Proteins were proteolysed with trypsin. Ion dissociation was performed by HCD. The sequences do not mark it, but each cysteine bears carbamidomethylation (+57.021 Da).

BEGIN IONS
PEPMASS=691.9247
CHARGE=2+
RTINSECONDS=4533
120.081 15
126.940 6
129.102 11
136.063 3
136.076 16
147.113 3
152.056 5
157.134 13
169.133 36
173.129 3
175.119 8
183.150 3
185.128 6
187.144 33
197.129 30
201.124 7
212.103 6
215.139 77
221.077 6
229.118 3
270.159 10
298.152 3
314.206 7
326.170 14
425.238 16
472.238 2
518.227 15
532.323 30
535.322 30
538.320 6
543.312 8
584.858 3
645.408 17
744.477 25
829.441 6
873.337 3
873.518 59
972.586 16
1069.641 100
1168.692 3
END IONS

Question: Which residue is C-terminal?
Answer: Arginine [R].

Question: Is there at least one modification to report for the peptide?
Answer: Nope.

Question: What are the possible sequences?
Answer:
1. TLVPVEVIPLFR, probability 99%

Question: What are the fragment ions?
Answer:
1069.641	y9
215.139	b2
873.518	y7
187.144	a2
532.323	y4
197.129	b2-18
535.322	y9^2
744.477	y6
645.408	y5
972.586	y8
425.238	internal VPVE
120.081	imm. F
326.170	internal PVE
175.119	y1
314.206	b3
201.124	internal VE-28
538.320	internal PVEVI
229.118	internal VE
584.858	y10^2

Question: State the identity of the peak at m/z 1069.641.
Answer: The peak at m/z 1069.641 is assigned to y9, which represents the last 9 residues (PVEVIPLFR), charge 1+.

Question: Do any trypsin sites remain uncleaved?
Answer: Missed cleavages: none.

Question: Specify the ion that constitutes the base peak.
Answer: m/z 1069.641, ion y9, the last 9 residues (PVEVIPLFR), charge 1+.